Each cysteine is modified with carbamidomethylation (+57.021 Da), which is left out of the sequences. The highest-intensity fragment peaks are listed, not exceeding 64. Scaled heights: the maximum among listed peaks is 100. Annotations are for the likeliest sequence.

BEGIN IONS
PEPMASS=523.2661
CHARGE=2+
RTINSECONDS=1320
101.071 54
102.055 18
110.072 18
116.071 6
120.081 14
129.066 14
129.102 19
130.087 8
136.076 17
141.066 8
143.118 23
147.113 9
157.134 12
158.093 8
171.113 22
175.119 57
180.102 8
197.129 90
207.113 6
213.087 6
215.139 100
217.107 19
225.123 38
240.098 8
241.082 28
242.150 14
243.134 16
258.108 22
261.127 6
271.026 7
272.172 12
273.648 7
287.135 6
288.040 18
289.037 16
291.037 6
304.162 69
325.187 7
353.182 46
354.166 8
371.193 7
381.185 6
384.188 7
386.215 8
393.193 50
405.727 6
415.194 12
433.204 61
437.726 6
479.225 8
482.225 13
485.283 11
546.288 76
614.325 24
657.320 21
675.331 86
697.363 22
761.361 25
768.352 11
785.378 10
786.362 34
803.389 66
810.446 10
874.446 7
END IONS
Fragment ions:
- y_1 +R, 175.12
- y_2 +E, 304.16
- y_3 +Q(+0.98), 433.20
- y_4 +L, 546.29
- y_4^2, 273.65
- y_5 +E, 675.33
- y_6 +Q, 803.39
- b_2 +EL, 243.13
- b_3 +Q, 371.19
- y_1-17, 158.09
- y_2-17, 287.14
- y_3-18, 415.19
- y_5-18, 657.32
- y_6-18, 785.38
- y_6-17, 786.36
- y_6-18^2, 393.19
- b_2-18, 225.12
- b_3-18, 353.18
- b_3-17, 354.17
- b_4-18, 482.23
- a_1, 102.06
- a_2, 215.14
- int QE-18, 240.10
- int LQ, 242.15
- int QE, 258.11
- imm. Q, 101.07
Sequence: ELQELQ(+0.98)ER (0.99)
Elemental formula: C43H72N12O18
Monoisotopic mass: 1044.5088 Da
Mass error: +8.5 ppm
Intensity explained: 62%
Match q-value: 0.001
Measured neutral mass: 1044.518 Da
Stretches of unproven order: E1-L2

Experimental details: Sample details: material: painting ground layer (canvas). Digest: trypsin. Instrument: Q Exactive HF; fragmentation: HCD.